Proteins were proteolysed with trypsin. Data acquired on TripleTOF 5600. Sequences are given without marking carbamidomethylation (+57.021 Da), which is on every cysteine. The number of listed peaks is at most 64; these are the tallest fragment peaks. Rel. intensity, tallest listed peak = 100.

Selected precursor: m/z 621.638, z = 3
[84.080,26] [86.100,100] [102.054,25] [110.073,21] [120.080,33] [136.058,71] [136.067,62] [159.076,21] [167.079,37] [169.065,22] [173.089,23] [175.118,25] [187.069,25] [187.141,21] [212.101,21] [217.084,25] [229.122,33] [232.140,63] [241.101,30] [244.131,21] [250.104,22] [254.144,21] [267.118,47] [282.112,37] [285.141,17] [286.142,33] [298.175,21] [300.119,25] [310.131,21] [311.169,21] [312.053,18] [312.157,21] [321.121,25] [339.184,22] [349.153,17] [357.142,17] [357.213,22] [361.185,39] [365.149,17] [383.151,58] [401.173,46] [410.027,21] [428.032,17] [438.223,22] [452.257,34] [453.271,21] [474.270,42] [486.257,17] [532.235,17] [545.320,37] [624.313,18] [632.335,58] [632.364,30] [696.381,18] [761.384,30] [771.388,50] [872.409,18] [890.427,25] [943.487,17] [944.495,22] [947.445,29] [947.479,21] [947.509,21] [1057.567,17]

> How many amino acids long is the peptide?
A total of 18 residues.

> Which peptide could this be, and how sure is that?
DTTTIIDGVGEESAIQ[+0.9840]GR 0.99

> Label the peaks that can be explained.
232.140 y2+ | 632.335 y6+ | 401.173 b4-H2O+ | 474.270 y4+ | 361.185 y3+ | 229.122 y4-NH3++ | 286.142 IDG internal | 761.384 y7+ | 947.445 y9+ | 102.054 imm E | 175.118 y1+ | 217.084 b2+ | 300.119 b3-H2O+ | 890.427 y8+ | 872.409 y8-H2O+

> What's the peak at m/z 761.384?
For m/z 761.384, the assignment is y7+: the last 7 residues (ESAIQGR), charge 1+.

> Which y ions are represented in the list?
y1, y2, y3, y4, y6, y7, y8 and y9.